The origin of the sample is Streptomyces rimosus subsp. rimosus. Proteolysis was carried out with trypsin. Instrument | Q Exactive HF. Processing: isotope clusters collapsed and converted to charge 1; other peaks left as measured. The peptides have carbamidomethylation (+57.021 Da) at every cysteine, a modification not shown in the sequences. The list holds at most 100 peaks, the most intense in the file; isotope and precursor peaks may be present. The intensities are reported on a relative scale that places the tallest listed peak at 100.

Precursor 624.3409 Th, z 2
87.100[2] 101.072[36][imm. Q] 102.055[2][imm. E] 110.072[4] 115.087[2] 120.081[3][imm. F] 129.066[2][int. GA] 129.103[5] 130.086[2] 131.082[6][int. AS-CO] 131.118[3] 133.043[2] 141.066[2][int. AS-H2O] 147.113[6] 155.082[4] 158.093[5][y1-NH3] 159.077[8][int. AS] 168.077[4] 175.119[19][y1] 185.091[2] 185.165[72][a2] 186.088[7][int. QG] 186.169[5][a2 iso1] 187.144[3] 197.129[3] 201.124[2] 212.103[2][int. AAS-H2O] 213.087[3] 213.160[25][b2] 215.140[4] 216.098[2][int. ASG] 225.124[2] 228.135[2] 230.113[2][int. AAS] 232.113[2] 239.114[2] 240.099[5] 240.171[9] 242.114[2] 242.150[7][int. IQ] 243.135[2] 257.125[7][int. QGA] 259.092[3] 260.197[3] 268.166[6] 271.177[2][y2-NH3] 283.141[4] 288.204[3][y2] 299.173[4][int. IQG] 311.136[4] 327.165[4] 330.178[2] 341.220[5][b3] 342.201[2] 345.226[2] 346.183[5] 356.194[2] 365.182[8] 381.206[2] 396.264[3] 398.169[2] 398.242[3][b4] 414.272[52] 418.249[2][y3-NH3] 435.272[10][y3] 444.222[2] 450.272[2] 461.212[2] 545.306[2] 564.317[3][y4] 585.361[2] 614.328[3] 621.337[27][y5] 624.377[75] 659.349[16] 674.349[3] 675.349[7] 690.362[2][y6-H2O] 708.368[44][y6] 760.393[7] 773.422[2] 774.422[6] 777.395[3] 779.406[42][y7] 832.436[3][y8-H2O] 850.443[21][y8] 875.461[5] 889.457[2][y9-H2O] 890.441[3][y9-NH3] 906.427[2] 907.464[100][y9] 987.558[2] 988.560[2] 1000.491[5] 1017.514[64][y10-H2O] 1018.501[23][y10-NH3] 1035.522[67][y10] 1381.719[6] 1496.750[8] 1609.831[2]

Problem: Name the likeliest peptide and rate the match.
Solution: VIQGAASGEFLR
Confidence in the match: confident, 99%

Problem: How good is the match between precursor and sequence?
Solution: +0.2 ppm, based on a calculated m/z of 624.3408.

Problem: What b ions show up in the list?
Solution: b2, b3 and b4.

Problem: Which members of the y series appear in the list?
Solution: y1, y2, y3, y4, y5, y6, y7, y8, y9 and y10.

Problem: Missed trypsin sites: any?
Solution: None were missed.